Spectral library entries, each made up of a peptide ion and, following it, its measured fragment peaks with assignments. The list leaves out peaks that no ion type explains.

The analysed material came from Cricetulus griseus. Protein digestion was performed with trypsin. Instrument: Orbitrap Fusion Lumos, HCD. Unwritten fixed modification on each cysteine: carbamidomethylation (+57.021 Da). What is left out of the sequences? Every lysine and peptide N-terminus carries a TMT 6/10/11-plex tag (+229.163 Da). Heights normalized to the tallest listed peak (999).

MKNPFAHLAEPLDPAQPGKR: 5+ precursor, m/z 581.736
175.119 : 47 [y1+]
185.129 : 23 [int(LA)]
230.170 : 162 [intact tag]
251.150 : 23 [int(HL)]
297.156 : 36 [int(PAQ)]
326.171 : 75 [int(PLD)]
343.729 : 38 [y4++]
359.738 : 23 [b2++]
416.759 : 257 [b3++]
428.914 : 157 [b7+++]
465.285 : 42 [b4++]
466.609 : 48 [b8+++]
490.288 : 40 [b9+++]
491.803 : 999 [y7++]
533.302 : 30 [b10+++]
538.820 : 381 [b5++]
549.317 : 70 [y8++]
574.338 : 888 [b6++]
605.859 : 71 [y9++]
606.361 : 77 [y9++ 13C]
642.868 : 242 [b7++]
654.385 : 304 [y10++]
669.424 : 76 [y4-NH3+]
686.451 : 85 [y4+]
699.409 : 27 [b8++]
709.902 : 24 [y11-H2O++]
718.906 : 43 [y11++]
734.928 : 29 [b9++]
754.424 : 95 [y12++]
799.450 : 27 [b10++]
810.966 : 22 [y13++]
982.599 : 107 [y7+]
1147.669 : 67 [b6+]
Confidence: 99%

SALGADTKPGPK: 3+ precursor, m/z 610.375
230.170 : 939 [intact tag]
289.207 : 47 [a1+]
317.202 : 118 [b1+]
360.245 : 55 [a2+]
376.276 : 164 [y1+]
388.240 : 189 [b2+]
473.328 : 267 [y2+]
492.835 : 70 [y5++]
501.324 : 148 [b3+]
530.350 : 128 [y3+]
543.358 : 414 [y6++]
558.345 : 101 [b4+]
601.861 : 231 [b8++]
627.403 : 999 [y4+]
629.383 : 76 [b5+]
664.900 : 107 [y9++]
678.898 : 48 [b10++]
721.443 : 56 [y10++]
744.409 : 457 [b6+]
756.961 : 53 [y11++]
845.458 : 63 [b7+]
Confidence: 99%

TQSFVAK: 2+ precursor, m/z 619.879
120.081 : 29 [Imm-F]
230.170 : 999 [intact tag]
303.223 : 151 [a1+]
331.218 : 272 [b1+]
363.167 : 24 [int(QSF)]
376.276 : 443 [y1+]
431.282 : 76 [a2+]
441.266 : 40 [b2-H2O+]
447.313 : 431 [y2+]
459.276 : 172 [b2+]
518.314 : 76 [a3+]
528.300 : 32 [b3-H2O+]
546.309 : 241 [b3+]
546.382 : 215 [y3+]
610.875 : 117 [prec-H2O++]
611.367 : 58 [prec-NH3++]
665.383 : 203 [a4+]
675.367 : 72 [b4-H2O+]
693.378 : 426 [b4+]
693.451 : 183 [y4+]
764.451 : 102 [a5+]
780.483 : 275 [y5+]
792.446 : 414 [b5+]
835.491 : 22 [a6+]
863.484 : 204 [b6+]
890.531 : 35 [y6-H2O+]
891.515 : 75 [y6-NH3+]
908.542 : 185 [y6+]
Confidence: 99%

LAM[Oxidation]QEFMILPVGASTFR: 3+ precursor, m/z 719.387
120.081 : 201 [Imm-F]
169.134 : 121 [int(PV-CO)]
175.119 : 61 [y1+]
197.129 : 41 [int(PV)]
230.170 : 30 [intact tag]
254.150 : 44 [int(PVG)]
258.109 : 57 [int(QE)]
305.161 : 36 [y2-NH3+]
325.187 : 43 [int(PVGA)]
343.255 : 40 [b1+]
405.177 : 24 [int(QEF)]
412.219 : 19 [int(PVGAS)]
414.291 : 107 [b2+]
417.727 : 39 [y8++]
423.235 : 19 [y3+]
497.329 : 25 [b3-CH4SO+]
510.268 : 32 [y4+]
561.327 : 214 [b3+]
581.305 : 24 [y5+]
621.300 : 26 [y6-NH3+]
625.387 : 34 [b4-CH4SO+]
638.326 : 239 [y6+]
689.386 : 121 [b4+]
737.395 : 124 [y7+]
754.430 : 118 [b5-CH4SO+]
816.437 : 68 [y8-H2O+]
817.423 : 87 [y8-NH3+]
818.428 : 470 [b5+]
834.447 : 999 [y8+]
901.498 : 154 [b6-CH4SO+]
937.502 : 62 [a6+]
947.531 : 190 [y9+]
965.497 : 383 [b6+]
1032.539 : 155 [b7-CH4SO+]
1060.615 : 103 [y10+]
1068.542 : 60 [a7+]
1096.537 : 317 [b7+]
1145.624 : 54 [b8-CH4SO+]
1191.656 : 57 [y11+]
1209.621 : 68 [b8+]
1338.724 : 27 [y12+]
Confidence: 99%

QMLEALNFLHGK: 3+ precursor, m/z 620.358
120.081 : 306 [Imm-F]
185.128 : 20 [int(AL)]
195.088 : 21 [int(HG)]
228.134 : 70 [int(LN)]
230.170 : 201 [intact tag]
234.124 : 62 [int(NF-CO)]
251.150 : 30 [int(LH)]
262.119 : 22 [int(NF)]
285.682 : 451 [y3++]
299.171 : 19 [int(ALN)]
330.234 : 39 [a1+]
342.224 : 33 [y4++]
358.229 : 118 [b1+]
376.276 : 181 [y1+]
433.297 : 999 [y2+]
489.270 : 191 [b2+]
552.345 : 20 [y3-H2O+]
570.356 : 692 [y3+]
574.359 : 27 [a3+]
602.354 : 221 [b3+]
683.440 : 181 [y4+]
703.401 : 60 [a4+]
731.396 : 606 [b4+]
774.439 : 59 [a5+]
784.422 : 20 [b5-H2O+]
802.433 : 838 [b5+]
830.509 : 58 [y5+]
887.524 : 46 [a6+]
915.517 : 407 [b6+]
944.549 : 72 [y6+]
1001.564 : 56 [a7+]
1012.533 : 19 [b7-NH3+]
1029.560 : 517 [b7+]
1148.634 : 73 [a8+]
1176.629 : 162 [b8+]
1289.713 : 37 [b9+]
Confidence: 99%

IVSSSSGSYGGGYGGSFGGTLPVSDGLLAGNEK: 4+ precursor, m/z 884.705
120.081 : 141 [Imm-F]
136.076 : 581 [Imm-Y]
169.134 : 165 [int(PV-CO)]
193.097 : 48 [int(YG-CO)]
197.129 : 91 [int(PV)]
216.098 : 49 [int(GGT)]
221.092 : 55 [int(YG)]
230.170 : 526 [intact tag]
260.088 : 60 [int(SDG)]
284.161 : 85 [int(PVS)]
315.260 : 68 [a1+]
343.255 : 197 [b1+]
373.173 : 47 [int(SDGL)]
376.276 : 449 [y1+]
399.188 : 119 [int(PVSD)]
442.323 : 238 [b2+]
456.209 : 91 [int(PVSDG)]
487.308 : 54 [y2-H2O+]
505.319 : 179 [y2+]
529.356 : 151 [b3+]
569.294 : 108 [int(PVSDGL)]
598.377 : 53 [b4-H2O+]
616.387 : 180 [b4+]
619.362 : 221 [y3+]
659.357 : 80 [y4-NH3+]
676.383 : 999 [y4+]
685.409 : 87 [b5-H2O+]
703.419 : 189 [b5+]
730.394 : 70 [y5-NH3+]
747.420 : 851 [y5+]
772.440 : 82 [b6-H2O+]
790.451 : 170 [b6+]
829.462 : 67 [b7-H2O+]
847.473 : 236 [b7+]
860.504 : 408 [y6+]
906.509 : 120 [a8+]
916.494 : 294 [b8-H2O+]
934.505 : 476 [b8+]
973.589 : 49 [y7+]
1030.609 : 207 [y8+]
1069.573 : 107 [a9+]
1079.557 : 135 [b9-H2O+]
1097.568 : 228 [b9+]
1145.638 : 77 [y9+]
1154.589 : 177 [b10+]
1211.609 : 182 [b11+]
1232.668 : 194 [y10+]
1268.632 : 394 [b12+]
1403.699 : 68 [a13+]
1428.789 : 301 [y12+]
1431.696 : 115 [b13+]
1488.717 : 80 [b14+]
Confidence: 99%